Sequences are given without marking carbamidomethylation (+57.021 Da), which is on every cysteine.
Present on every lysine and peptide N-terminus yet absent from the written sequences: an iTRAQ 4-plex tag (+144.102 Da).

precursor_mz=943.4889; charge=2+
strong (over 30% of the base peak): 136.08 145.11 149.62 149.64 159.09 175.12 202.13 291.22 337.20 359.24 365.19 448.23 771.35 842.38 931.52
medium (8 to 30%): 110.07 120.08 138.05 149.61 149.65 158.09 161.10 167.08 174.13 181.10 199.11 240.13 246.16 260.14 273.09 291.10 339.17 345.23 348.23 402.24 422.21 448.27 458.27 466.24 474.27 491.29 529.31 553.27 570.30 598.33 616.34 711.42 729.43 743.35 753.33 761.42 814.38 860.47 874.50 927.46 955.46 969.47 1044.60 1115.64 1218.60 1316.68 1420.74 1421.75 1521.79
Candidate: GYTSW(diox)AIGLSVTDLAR (0.90)
Intensity explained: 61% | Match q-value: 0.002 | Species: Mus musculus | Measured neutral mass: 1884.963 Da
Annotation: 359.24 -> y3 | 175.12 -> y1 | 202.13 -> b1 | 931.52 -> y9 | 842.38 -> b6 | 771.35 -> b5 | 337.20 -> a2 | 365.19 -> b2 | 145.11 -> intact tag | 159.09 -> Imm-W | 136.08 -> Imm-Y | 448.23 -> b3-18 | 174.13 -> a1 | 466.24 -> b3 | 246.16 -> y2 | 955.46 -> b7 | 1044.60 -> y10 | 743.35 -> a5 | 1421.75 -> y13 M+1 | 761.42 -> y7 | 1316.68 -> y12-17 | 158.09 -> y1-17 | 1115.64 -> y11 | 753.33 -> b5-18 | 553.27 -> b4 | 814.38 -> a6 | 1521.79 -> y14 | 1420.74 -> y13 | 874.50 -> y8 | 474.27 -> y4

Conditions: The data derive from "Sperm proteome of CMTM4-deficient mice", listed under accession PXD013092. Sample species: Mus musculus. Recorded for this sample: material: sperm; itraq mix: Cmtm4 knockout and wild type. Protease for the digest: trypsin. Instrument for these spectra: Q Exactive.